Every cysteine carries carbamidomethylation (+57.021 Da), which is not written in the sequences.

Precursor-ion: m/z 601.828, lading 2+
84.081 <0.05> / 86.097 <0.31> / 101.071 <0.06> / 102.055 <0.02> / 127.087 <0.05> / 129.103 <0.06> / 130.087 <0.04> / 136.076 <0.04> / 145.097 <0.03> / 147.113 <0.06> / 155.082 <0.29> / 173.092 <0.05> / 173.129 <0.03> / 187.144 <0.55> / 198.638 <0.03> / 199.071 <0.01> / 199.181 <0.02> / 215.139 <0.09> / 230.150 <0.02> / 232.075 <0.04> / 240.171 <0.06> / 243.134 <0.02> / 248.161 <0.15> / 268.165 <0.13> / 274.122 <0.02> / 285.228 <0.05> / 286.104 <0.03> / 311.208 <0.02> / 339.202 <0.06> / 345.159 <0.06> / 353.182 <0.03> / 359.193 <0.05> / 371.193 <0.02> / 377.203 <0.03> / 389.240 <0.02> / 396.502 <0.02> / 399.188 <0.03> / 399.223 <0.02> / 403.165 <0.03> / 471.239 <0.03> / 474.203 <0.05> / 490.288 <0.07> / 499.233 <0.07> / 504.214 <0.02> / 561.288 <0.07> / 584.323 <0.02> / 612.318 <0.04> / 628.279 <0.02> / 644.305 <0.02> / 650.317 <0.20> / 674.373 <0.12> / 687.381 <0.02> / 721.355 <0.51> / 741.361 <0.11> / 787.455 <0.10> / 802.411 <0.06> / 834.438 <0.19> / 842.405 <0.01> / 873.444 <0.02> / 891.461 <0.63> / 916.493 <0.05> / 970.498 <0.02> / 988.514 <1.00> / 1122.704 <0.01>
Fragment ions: y1 at 147.113, y2 at 248.161, y3 at 377.203, y4 at 490.288, y5 at 650.317, y6 at 721.355, y7 at 834.438, y8 at 891.461, y9 at 988.514, b2 at 215.139, y1-H2O at 129.103, y1-NH3 at 130.087, y2-H2O at 230.150, y3-H2O at 359.193, y8-H2O at 873.444, y9-H2O at 970.498, a2 at 187.144, int. PG-CO at 127.087, int. PG at 155.082, int. AC at 232.075, int. LE at 243.134, int. LPG at 268.165, int. CL at 274.122, int. PGIA at 339.202, int. IAC at 345.159, int. CLE at 403.165, int. ACLE at 474.203, int. PGIAC at 499.233, int. CLET at 504.214, int. PGIACL at 612.318, immonium K-NH3 at 84.081, immonium L/I at 86.097, immonium E at 102.055
Peptide: TLPGIACLETK (confidence 0.99)
Modifications: only the fixed ones | Calculated monoisotopic mass: 1201.6377 Da | Bond coverage: 9 of 10 | Stretches of unproven order: T1-L2

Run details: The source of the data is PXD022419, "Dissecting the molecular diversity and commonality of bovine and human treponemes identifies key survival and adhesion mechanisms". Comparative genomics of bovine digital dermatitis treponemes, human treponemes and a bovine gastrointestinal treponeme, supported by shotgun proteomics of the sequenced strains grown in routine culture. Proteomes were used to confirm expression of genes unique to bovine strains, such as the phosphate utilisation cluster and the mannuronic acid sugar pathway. Recorded for this sample: organism: Treponema phagedenis; material: cell pellet. Digestion of the proteins employed trypsin. Run on Q Exactive.